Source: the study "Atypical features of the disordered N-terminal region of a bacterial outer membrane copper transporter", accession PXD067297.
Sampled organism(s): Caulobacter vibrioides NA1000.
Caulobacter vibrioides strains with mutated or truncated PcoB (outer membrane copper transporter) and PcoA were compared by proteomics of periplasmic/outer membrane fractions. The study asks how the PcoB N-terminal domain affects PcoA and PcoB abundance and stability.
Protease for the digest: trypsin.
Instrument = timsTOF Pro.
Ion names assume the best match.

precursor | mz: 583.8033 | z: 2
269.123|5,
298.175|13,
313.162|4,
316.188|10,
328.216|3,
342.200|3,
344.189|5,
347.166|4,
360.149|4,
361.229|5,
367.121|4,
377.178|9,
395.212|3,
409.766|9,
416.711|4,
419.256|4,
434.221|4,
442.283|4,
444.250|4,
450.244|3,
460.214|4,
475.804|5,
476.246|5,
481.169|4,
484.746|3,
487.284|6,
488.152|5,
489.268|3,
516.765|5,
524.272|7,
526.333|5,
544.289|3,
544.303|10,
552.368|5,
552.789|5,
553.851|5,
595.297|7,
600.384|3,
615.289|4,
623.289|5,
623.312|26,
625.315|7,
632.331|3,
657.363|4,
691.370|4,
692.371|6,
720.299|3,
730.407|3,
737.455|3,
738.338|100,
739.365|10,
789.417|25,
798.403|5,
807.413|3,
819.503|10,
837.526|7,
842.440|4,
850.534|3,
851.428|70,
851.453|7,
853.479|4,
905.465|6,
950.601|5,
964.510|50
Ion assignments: 738.34 y6 | 851.43 y7 | 964.51 y8 | 623.31 y5 | 298.18 b3-H2O | 544.30 b5 | 316.19 b3 | 377.18 y3 | 524.27 y9-H2O 2+ | 476.25 y4 | 360.15 y3-NH3 | 691.37 b6 | 342.20 internal LID | 489.27 internal LIDF
Peptide: TTLIDFVSDR
ID confidence: confident, 99%
Modified residues: none | Molecular formula: C51H83N13O18 | Matched intensity: 55% | Bonds covered: 6 of 9 | Protein match: Exodeoxyribonuclease 7 large subunit (xseA, B8GYM1) | Position in protein: 251-260 | Measured neutral mass: 1165.592 Da